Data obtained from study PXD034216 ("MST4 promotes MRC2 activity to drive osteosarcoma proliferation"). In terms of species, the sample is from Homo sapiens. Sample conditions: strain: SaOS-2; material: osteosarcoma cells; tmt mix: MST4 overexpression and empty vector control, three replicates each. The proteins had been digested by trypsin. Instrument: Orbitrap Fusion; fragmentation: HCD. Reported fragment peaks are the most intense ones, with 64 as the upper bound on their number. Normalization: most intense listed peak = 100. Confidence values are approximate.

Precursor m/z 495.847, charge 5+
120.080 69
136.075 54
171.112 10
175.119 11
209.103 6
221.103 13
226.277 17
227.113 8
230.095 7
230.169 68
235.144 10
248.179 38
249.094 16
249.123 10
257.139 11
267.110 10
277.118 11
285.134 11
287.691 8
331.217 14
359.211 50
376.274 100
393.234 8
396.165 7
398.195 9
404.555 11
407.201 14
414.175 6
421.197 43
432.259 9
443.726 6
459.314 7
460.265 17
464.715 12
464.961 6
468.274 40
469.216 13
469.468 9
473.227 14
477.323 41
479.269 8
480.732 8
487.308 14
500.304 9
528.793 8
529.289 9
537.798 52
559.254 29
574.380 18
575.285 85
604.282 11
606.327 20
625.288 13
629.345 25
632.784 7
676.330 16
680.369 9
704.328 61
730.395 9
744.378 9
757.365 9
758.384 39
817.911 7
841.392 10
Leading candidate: [TMT6plex]-TEDEHFEFHSRPC[Carbamidomethyl]PTK[TMT6plex]
Estimated probability: 0.99
Formula: C103[13C]8H165N27[15N]2O33S
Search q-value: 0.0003
From protein: Targeting protein for Xklp2 (TPX2, Q9ULW0)
Taxon: Homo sapiens
Measured neutral mass: 2474.199 Da
Order not fixed by the main ion series: S10-C13
Peak assignments: 376.274 (y1), 477.323 (y2), 574.380 (y3), 287.691 (y3^2+), 537.798 (y7^2+), 606.327 (y8^2+), 404.555 (y8^3+), 744.378 (y10^2+), 817.911 (y11^2+), 331.217 (b1), 460.265 (b2), 575.285 (b3), 704.328 (b4), 841.392 (b5), 421.197 (b5^2+), 559.254 (b7^2+), 632.784 (b8^2+), 459.314 (y2-18), 528.793 (y7-18^2+), 529.289 (y7-17^2+), 432.259 (a2), 676.330 (a4), 249.123 (internal-FE-28), 257.139 (internal-HF-28), 267.110 (internal-EH), 277.118 (internal-FE), 285.134 (internal-HF), 396.165 (internal-EHF-18), 414.175 (internal-EHF), 120.080 (immonium F), 230.169 (cleaved tag)